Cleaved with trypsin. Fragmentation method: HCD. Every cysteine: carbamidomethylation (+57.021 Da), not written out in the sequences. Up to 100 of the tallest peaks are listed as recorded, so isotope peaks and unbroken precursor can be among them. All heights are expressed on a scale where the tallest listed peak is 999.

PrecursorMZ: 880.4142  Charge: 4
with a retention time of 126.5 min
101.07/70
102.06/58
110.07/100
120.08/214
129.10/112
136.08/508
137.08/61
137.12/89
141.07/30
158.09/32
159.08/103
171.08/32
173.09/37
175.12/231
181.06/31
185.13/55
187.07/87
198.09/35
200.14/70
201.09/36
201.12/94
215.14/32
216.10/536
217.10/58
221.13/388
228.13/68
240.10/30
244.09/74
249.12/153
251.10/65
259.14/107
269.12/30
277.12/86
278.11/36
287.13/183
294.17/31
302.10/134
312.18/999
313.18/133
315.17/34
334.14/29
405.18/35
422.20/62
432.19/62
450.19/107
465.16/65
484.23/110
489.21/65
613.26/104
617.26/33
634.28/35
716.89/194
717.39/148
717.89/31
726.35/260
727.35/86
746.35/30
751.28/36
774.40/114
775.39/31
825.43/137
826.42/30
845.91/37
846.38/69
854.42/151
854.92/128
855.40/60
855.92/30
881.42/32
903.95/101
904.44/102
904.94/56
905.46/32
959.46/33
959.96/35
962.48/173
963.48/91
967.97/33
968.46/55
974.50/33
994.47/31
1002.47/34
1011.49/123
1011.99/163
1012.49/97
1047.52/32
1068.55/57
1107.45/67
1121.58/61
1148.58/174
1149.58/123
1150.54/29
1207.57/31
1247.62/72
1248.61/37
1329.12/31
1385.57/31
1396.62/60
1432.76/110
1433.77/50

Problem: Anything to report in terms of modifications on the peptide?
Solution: No reportable modification.

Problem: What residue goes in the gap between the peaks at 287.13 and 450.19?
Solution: The gap comes to 163.06. The residue that fits is tyrosine (Y), residue mass 163.06.

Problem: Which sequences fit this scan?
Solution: TGGAYGEDLGADYNLSQVCDGKVSVHVIEGDHR
Conf.: near certain, 99%
Runners-up: none

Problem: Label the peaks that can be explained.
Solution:
- y2, 312.18
- b3, 216.10
- imm Y, 136.08
- y6, 726.35
- y1, 175.12
- y13 2+, 716.89
- b4, 287.13
- y10, 1148.58
- y8, 962.48
- y18 2+ iso1, 1011.99
- y15 2+, 854.42
- y13 2+ iso1, 717.39
- y7, 825.43
- int. GED, 302.10
- y2 iso1, 313.18
- y15 2+ iso1, 854.92
- y18 2+, 1011.49
- y10 iso1, 1149.58
- y14 2+, 774.40
- y4, 484.23
- y13, 1432.76
- a4, 259.14
- b5, 450.19
- y5, 613.26
- b2, 159.08
- y16 2+, 903.95
- imm H, 110.07
- y18 2+ iso2, 1012.49
- int. LS, 201.12
- y8 iso1, 963.48
- int. GE, 187.07
- y6 iso1, 727.35
- int. GAD, 244.09
- int. NL-CO, 200.14
- imm Q, 101.07
- int. NL, 228.13
- b12, 1107.45
- int. YGED, 465.16
- b6-H2O, 489.21
- b5-H2O, 432.19
- a5, 422.20
- imm Y iso1, 137.08
- imm E, 102.06
- b3 iso1, 217.10
- y17 2+ iso1, 968.46
- y13 iso1, 1433.77
- y15-NH3 2+, 845.91
- b8, 751.28
- int. YN, 278.11
- b3-H2O, 198.09
- y17-NH3 2+ iso1, 959.96
- int. NLS, 315.17
- y18-H2O 2+, 1002.47
- y17-NH3 2+, 959.46
- y17 2+, 967.97
- y1-NH3, 158.09
- y13 2+ iso2, 717.89
- y2-H2O, 294.17
- b2-H2O, 141.07
- b4-H2O, 269.12

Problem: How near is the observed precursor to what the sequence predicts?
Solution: Expected m/z 880.4115; deviation +3.1 ppm.

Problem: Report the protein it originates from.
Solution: Fatty acid synthase (FASN, P49327), residues 2450 to 2482.